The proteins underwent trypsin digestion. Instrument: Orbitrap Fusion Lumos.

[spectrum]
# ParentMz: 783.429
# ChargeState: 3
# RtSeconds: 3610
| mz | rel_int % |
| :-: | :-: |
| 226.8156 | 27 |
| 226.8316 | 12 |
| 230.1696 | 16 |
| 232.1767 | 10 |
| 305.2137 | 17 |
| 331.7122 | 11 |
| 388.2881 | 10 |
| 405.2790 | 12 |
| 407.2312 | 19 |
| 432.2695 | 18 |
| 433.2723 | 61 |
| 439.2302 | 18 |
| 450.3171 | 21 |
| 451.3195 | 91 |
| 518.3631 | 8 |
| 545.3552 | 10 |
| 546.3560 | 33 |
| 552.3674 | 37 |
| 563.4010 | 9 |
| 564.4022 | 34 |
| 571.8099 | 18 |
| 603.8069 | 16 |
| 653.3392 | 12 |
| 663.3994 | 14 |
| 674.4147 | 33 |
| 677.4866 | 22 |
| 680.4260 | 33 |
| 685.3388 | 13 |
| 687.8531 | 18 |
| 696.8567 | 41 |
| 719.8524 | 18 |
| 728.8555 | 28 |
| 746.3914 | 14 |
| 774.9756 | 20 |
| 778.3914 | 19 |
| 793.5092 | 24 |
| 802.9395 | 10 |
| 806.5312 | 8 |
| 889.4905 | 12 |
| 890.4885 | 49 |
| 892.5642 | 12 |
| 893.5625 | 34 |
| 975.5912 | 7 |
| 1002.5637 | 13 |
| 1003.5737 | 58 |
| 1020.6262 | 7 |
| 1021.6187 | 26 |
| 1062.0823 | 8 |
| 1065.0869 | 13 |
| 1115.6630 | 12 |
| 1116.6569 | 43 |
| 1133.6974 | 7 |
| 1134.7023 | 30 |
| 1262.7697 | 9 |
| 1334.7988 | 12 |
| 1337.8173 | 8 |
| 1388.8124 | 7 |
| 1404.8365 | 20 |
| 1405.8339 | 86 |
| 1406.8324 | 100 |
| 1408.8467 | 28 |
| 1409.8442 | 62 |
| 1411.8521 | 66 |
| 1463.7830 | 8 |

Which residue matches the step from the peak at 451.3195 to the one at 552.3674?
That is a gap of 101.0479, so it matches threonine (T) (residue mass 101.0477).

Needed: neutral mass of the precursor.
The m/z less the proton mass (1.00728), all multiplied by 3, is 2347.265 Da.

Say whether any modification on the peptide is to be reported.
Reportable modification: yes; a TMTpro tag on the N-terminus, oxidation on M2 and a TMTpro tag on K15.

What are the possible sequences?
(tmtpro)-RM(ox)PGDLSEYSVIQTK(tmtpro)
Est. probability: 0.99
Alternative assignments: none close

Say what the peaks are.
451.3195 y1 | 552.3674 y2 | 680.4260 y3 | 793.5092 y4 | 439.2302 b5++ | 603.8069 b8++ | 685.3388 b9++ | 728.8555 b10++ | 778.3914 b11++ | 663.3994 y3-NH3 | 331.7122 y3-H2O++ | 719.8524 b10-H2O++ | 305.2137 intact tag

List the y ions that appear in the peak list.
y1, y2, y3 and y4.